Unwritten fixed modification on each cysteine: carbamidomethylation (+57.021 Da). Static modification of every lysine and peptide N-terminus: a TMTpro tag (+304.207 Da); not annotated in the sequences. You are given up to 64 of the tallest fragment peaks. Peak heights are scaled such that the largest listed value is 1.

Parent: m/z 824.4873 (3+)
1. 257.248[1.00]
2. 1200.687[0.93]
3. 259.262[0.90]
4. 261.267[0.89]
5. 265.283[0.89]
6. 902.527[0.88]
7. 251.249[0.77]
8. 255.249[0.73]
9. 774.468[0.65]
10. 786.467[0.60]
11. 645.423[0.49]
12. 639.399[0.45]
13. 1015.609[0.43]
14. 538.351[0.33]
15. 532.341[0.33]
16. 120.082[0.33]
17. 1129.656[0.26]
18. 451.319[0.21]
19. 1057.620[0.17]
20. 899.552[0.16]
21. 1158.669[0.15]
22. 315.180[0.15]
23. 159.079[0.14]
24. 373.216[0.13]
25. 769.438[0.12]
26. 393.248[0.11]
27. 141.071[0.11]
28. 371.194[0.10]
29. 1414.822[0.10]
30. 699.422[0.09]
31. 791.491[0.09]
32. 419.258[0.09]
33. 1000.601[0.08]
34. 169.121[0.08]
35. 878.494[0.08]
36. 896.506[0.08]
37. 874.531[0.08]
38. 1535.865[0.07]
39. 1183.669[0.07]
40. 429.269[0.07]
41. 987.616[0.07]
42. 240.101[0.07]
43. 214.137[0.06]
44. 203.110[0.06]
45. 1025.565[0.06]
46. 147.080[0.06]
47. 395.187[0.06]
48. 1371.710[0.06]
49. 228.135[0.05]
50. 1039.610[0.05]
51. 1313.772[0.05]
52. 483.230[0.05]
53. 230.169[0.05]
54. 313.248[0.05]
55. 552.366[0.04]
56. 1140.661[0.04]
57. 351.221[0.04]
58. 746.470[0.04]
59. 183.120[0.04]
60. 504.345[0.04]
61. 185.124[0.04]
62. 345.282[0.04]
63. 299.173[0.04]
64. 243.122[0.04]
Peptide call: NILEQINALTGTLFTSK
Confidence in the match: confident
Also possible: -
Modified residues: only the fixed ones
Formula: C99[13C]14H189N23[15N]4O33
Precursor neutral mass: 2470.440 Da
Order not shown by the fragments: none
Explained peaks:
120.08: Imm-F
228.14: int(IN)
299.17: int(INA)
371.19: int(LEQ)
419.26: b1
451.32: y1
504.35: a2
532.34: b2
538.35: y2
639.40: y3
645.42: b3
746.47: a4
769.44: y4-NH3
774.47: b4
786.47: y4
874.53: a5
899.55: y5
902.53: b5
987.62: a6
1000.60: y6
1015.61: b6
1039.61: y7-H2O
1057.62: y7
1129.66: b7
1140.66: y8-H2O
1158.67: y8
1183.67: b8-NH3
1200.69: b8
1313.77: b9
1414.82: b10

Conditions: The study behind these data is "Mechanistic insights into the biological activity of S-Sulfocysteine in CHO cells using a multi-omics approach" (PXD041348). The biological material was derived from Cricetulus griseus. Conditions of this sample: run type: fraction series; strain: CHO-K1 GS; material: cells; extract: tryptic peptides, high pH reversed-phase fraction; fraction: fraction 4. Enzyme used for proteolysis: trypsin. Instrument for these spectra: timsTOF Pro.